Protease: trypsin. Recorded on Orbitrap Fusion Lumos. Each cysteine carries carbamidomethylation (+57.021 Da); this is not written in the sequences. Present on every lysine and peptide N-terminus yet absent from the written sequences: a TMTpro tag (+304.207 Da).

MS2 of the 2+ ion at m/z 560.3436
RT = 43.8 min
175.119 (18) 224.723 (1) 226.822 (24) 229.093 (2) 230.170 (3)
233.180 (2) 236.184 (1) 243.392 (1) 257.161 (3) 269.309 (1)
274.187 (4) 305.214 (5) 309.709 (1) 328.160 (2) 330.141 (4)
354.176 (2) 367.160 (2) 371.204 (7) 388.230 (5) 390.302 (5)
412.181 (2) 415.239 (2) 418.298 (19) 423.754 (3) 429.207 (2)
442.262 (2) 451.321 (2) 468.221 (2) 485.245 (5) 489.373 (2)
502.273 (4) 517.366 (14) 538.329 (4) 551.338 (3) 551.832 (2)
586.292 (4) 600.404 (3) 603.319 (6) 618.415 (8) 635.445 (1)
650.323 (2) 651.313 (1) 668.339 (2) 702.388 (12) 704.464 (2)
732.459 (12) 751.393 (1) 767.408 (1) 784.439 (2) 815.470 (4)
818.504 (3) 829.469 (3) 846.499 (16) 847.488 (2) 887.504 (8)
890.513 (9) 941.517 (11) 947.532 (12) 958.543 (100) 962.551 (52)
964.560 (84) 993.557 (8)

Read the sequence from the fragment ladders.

From precursor m/z 560.3436 and charge 2+, the neutral mass comes to 1118.673 Da.

With water plus a proton (19.018) as the starting point, the y ladder from the C-terminus reads:
y1 175.119: +156.101 = R
y2 274.187: +99.068 = V
y3 388.230: +114.043 = N
y4 502.273: +114.043 = N
y5 603.319: +101.046 = T
y6 702.388: +99.069 = V
Gap from the last y ion to MH+: 417.29 = L/I with the terminal +304.21

b series read N-terminus first; origin at a proton (1.007):
b1 418.298: +417.291 = L/I with the terminal +304.21
b2 517.366: +99.068 = V
b3 618.415: +101.049 = T
b4 732.459: +114.044 = N
b5 846.499: +114.040 = N
Difference between MH+ less water and the last b ion: 255.17 = a mass that would fit R + V

The peptide LVTNNVR is the match, with a theoretical mass of 1118.673 Da. These steps cannot tell L from I.

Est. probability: 0.99
Fragment assignments:
| m/z | ion |
|---|---|
| 175.119 | y(1) |
| 257.161 | y(2)-17 |
| 274.187 | y(2) |
| 305.214 | cleaved tag |
| 328.160 | int. NNV |
| 330.141 | int. TNN |
| 371.204 | y(3)-17 |
| 388.230 | y(3) |
| 390.302 | a(1) |
| 418.298 | b(1) |
| 429.207 | int. VTNN |
| 485.245 | y(4)-17 |
| 489.373 | a(2) |
| 502.273 | y(4) |
| 517.366 | b(2) |
| 551.338 | parent-18^2+ |
| 551.832 | parent-17^2+ |
| 586.292 | y(5)-17 |
| 600.404 | b(3)-18 |
| 603.319 | y(5) |
| 618.415 | b(3) |
| 702.388 | y(6) |
| 704.464 | a(4) |
| 732.459 | b(4) |
| 818.504 | a(5) |
| 829.469 | b(5)-17 |
| 846.499 | b(5) |